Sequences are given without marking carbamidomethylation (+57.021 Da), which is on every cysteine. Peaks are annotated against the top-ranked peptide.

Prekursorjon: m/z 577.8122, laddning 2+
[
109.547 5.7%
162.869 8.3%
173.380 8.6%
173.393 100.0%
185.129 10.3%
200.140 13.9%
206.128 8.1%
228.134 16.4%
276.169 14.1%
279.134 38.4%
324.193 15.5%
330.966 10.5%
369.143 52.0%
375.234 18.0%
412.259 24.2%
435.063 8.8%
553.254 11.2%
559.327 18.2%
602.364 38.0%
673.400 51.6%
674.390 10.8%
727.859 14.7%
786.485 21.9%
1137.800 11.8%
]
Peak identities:
mz,ion
276.17,y2 +TR
375.23,y3 +V
602.36,y5 +NI
673.40,y6 +A
786.49,y7 +L
369.14,b3 +(-17.03)-QEQ
553.25,b5 +LA
412.26,int. LANI
Peptide matches:
1. (-17.03)-QEQLANIVTR	secure, 99%
Formula: C49H83N15O17
Calculated mass: 1153.6091 Da
Precursor mass error: +0.6 ppm
Matched intensity: 43%
Cleavages seen: 5 of 9
Protein: Cell wall synthesis protein Wag31 (divIVA, A0A0D8FTM7)
Taxon: Ferrimicrobium acidiphilum
Residues whose order the peaks leave open: Q1-Q3, N6-I7, T9-R10

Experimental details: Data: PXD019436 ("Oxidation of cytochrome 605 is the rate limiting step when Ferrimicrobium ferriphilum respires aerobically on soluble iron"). This sample is of Ferrimicrobium acidiphilum DSM 19497 origin. Recorded for this sample: run type: fraction series; strain: DSM 19497; material: cells; fraction: basic reverse phase fraction 08. Proteins were subjected to digestion with trypsin. MS2 spectra: HCD, acquired on Orbitrap Fusion.